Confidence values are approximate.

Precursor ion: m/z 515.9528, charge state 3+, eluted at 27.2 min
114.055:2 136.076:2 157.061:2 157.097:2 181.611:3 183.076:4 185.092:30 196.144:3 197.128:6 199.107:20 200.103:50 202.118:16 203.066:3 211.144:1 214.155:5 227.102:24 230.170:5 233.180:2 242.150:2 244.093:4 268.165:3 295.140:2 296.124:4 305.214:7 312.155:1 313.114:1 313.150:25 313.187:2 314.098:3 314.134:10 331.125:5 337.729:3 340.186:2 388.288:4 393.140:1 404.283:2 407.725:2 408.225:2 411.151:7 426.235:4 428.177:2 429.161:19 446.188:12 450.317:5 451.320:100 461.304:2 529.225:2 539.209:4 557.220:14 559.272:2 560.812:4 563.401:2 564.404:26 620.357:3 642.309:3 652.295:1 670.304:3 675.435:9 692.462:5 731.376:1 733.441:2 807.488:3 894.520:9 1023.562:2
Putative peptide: [Acetyl]-AAQIPESDQIK[TMTpro]
Confidence in the match: firm, 99%
Theoretical neutral mass: 1544.8371 Da
Precursor mass error: -0.3 ppm
Share of listed intensity explained: 79%
Backbone bonds with an ion: 10 of 10
From protein: Mitochondrial import inner membrane translocase subunit Tim9 (TIMM9, Q9Y5J7)
Residues: 2-12
Measured neutral mass: 1544.837 Da
Fragment ions: 114.055 b1, 157.097 a2, 185.092 b2, 199.107 int. PE-CO, 200.103 int. AQ, 203.066 int. SD, 211.144 int. IP, 214.155 int. QI-CO, 227.102 int. PE, 242.150 int. QI, 244.093 int. DQ, 295.140 b3-H2O, 296.124 b3-NH3, 305.214 tag ion, 313.114 int. SDQ-H2O, 313.150 b3, 313.187 int. AQI, 314.134 int. PES, 331.125 int. SDQ, 340.186 int. IPE, 408.225 b4-H2O, 426.235 b4, 429.161 int. PESD, 451.320 y1, 557.220 int. PESDQ, 560.812 y7^2, 564.404 y2, 670.304 int. PESDQI, 675.435 y3-NH3, 692.462 y3, 807.488 y4, 894.520 y5, 1023.562 y6

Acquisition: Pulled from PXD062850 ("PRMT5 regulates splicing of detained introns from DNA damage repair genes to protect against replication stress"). The sample was obtained from Homo sapiens. The sample: material: Merkel cell carcinoma cells. The digestion used trypsin. Fragmentation: HCD; instrument: Orbitrap Eclipse.